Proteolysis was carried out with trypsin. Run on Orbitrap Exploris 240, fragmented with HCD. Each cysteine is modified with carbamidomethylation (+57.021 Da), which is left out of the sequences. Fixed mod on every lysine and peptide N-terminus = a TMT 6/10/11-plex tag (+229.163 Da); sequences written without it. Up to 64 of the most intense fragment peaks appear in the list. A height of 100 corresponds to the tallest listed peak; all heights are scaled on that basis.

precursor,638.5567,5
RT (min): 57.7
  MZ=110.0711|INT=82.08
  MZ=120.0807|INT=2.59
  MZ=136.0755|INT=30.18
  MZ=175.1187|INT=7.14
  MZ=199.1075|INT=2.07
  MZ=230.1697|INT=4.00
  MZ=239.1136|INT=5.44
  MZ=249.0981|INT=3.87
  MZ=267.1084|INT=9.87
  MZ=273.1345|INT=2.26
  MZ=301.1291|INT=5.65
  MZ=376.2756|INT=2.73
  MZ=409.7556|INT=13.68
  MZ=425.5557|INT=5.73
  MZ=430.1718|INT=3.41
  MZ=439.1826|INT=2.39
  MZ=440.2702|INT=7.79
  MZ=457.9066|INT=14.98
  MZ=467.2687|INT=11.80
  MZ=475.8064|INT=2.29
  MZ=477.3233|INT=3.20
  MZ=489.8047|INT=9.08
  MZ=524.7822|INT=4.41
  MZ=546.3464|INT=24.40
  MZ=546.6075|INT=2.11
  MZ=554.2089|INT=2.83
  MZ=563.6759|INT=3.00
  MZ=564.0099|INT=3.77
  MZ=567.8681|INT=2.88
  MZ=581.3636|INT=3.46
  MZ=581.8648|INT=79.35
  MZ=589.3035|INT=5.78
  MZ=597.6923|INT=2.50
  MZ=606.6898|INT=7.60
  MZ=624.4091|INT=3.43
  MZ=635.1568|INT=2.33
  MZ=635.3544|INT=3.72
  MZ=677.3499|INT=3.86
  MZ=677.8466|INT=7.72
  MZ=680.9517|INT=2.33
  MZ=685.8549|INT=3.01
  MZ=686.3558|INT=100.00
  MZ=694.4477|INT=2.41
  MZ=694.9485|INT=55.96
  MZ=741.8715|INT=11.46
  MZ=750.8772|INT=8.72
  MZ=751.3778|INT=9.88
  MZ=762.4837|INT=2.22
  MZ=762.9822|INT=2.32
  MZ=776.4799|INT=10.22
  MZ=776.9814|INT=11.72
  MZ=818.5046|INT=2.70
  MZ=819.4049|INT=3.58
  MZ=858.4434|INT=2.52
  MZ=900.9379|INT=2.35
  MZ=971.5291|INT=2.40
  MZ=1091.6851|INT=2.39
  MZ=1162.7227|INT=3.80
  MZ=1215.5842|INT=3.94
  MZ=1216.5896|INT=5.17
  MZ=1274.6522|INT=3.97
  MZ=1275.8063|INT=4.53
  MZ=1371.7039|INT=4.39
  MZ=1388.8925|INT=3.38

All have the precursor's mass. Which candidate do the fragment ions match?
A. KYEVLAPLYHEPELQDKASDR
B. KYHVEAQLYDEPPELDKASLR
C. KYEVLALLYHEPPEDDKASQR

C, sequence KYEVLALLYHEPPEDDKASQR. Matched b and y ions stand at 8 for A, 1 for B and 27 for C.

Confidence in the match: 99%
Annotation: 175.12 is y1, 818.50 is y5, 409.76 is y5(2+), 467.27 is y6(2+), 524.78 is y7(2+), 589.30 is y8(2+), 1274.65 is y9, 425.56 is y9(3+), 1371.70 is y10, 686.36 is y10(2+), 457.91 is y10(3+), 750.88 is y11(2+), 819.40 is y12(2+), 546.61 is y12(3+), 900.94 is y13(2+), 440.27 is b3(2+), 489.80 is b4(2+), 1091.69 is b5, 546.35 is b5(2+), 1162.72 is b6, 581.86 is b6(2+), 1275.81 is b7, 1388.89 is b8, 694.95 is b8(2+), 776.48 is b9(2+), 563.68 is b10(3+), 606.69 is b11(3+), 677.35 is y10-H2O(2+), 677.85 is y10-NH3(2+), 741.87 is y11-H2O(2+), 635.16 is parent-NH3(5+), 239.11 is int HE-CO, 249.10 is int HE-H2O, 267.11 is int HE, 273.13 is int YH-CO, 301.13 is int YH, 430.17 is int YHE, 439.18 is int PPED, 554.21 is int PPEDD, 110.07 is imm. H, 136.08 is imm. Y, 230.17 is whole tag, 564.01 is b10(3+) isotope, 635.35 is parent-NH3(5+) isotope, 751.38 is y11(2+) isotope, 776.98 is b9(2+) isotope